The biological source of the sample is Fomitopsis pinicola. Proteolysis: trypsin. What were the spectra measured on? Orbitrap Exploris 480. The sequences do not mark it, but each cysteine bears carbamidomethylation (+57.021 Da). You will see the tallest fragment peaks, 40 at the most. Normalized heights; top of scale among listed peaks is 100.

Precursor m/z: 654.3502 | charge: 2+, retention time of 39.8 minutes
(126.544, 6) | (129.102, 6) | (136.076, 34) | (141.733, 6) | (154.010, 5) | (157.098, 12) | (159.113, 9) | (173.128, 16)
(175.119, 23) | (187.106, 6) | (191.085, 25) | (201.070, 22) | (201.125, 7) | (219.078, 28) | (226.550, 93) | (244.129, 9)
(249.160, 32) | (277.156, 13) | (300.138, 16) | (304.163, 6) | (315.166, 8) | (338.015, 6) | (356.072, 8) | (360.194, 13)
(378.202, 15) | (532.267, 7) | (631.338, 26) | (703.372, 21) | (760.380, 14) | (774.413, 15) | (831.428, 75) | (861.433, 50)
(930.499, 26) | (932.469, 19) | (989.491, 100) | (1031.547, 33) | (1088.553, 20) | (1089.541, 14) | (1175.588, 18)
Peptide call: LYTVGAGTQEIR - 0.99
Chemical formula: C57H94N16O19; Matched intensity: 35%; Observed mass: 1306.686 Da
Peaks accounted for:
| m/z | ion |
|---|---|
| 136.076 | Imm-Y |
| 175.119 | y1 |
| 249.160 | a2 |
| 277.156 | b2 |
| 360.194 | b3-H2O |
| 378.202 | b3 |
| 703.372 | y6 |
| 774.413 | y7 |
| 831.428 | y8 |
| 930.499 | y9 |
| 1031.547 | y10 |
Further peaks fit a co-eluting peptide: MSVGATEVEVER (2+), giving b2 219.078, y2 304.163, y5 631.338, y6 760.380, y7 861.433, y8 932.469, y9 989.491, y10 1088.553, y11 1175.588